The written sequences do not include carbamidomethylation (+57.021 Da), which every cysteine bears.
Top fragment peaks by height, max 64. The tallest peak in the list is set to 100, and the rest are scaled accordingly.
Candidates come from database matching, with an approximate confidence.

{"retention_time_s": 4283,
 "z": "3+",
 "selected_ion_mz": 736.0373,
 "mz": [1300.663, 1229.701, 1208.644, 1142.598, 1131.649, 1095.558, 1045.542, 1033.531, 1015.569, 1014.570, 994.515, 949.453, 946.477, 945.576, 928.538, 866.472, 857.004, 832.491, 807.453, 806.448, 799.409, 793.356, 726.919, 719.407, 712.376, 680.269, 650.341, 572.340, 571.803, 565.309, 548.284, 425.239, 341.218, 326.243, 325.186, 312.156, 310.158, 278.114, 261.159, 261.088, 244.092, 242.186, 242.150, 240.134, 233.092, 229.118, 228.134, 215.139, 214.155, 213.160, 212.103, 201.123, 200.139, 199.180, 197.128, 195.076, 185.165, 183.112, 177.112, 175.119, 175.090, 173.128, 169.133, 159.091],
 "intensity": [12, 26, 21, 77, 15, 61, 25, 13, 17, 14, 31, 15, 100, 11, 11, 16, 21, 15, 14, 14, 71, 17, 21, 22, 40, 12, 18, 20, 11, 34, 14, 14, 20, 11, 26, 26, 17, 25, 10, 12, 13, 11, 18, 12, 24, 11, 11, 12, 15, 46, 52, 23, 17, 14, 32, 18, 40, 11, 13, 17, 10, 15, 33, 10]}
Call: AMYEQGLISAPVFSFYLNR
Assignment confidence: 0.99
Mods: none; Formula: C103H152N24O28S; Bond coverage: 10 of 18; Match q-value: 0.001; From protein: Cathepsin D (cathD, Q7K485); Protein's organism: Drosophila melanogaster; Measured neutral mass: 2205.090 Da; Cleavage: one end was not made by the enzyme
Peak annotations:
  175.12 y1+
  565.31 y4+
  712.38 y5+
  799.41 y6+
  946.48 y7+
  1045.54 y8+
  1142.60 y9+
  571.80 y9++
  1300.66 y11+
  680.27 b6+
  793.36 b7+
  548.28 y4-NH3+
  175.09 a2+

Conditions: The sample under study is from Drosophila melanogaster. Experimental condition: material: ovary; genotype: transgenic Zucchini-TurboID; treatment: bait: Zucchini-TurboID; extract: streptavidin-enriched biotinylated peptides. The peptides result from digestion with trypsin. Acquired on Orbitrap Eclipse with HCD.